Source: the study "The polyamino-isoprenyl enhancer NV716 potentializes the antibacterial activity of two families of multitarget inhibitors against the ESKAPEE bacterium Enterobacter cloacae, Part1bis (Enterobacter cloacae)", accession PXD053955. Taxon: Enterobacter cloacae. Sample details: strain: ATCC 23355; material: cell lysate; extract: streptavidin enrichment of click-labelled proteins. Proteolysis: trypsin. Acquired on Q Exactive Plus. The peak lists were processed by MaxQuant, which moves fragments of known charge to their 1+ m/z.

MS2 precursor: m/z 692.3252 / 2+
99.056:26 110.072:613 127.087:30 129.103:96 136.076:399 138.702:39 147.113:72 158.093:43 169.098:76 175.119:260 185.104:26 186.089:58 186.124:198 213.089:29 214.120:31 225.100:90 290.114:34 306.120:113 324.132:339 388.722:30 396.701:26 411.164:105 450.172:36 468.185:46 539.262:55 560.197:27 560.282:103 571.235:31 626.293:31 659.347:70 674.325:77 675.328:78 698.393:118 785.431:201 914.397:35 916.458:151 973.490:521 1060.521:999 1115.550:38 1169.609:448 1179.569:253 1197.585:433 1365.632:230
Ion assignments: y11 (1060.521), H immonium (110.072), y10 (973.490), y12 (1197.585), b3 (324.132), y1 (175.119), y12-H2O (1179.569), y8 (785.431), y9 (916.458), y7 (698.393), b3-H2O (306.120), b4 (411.164), internal HS (225.100), internal NA (186.089), b5 (468.185), y1-NH3 (158.093), b5-H2O (450.172), y13-NH3++ (626.293)
Top candidate: DAHSGMSGPNAALR [firm, 99%]
Calculated monoisotopic mass: 1382.6361 Da; Precursor error: -0.2 ppm; Share of listed intensity explained: 66%; Bonds covered: 7 of 13; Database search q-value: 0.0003; Taxon: Enterobacter cloacae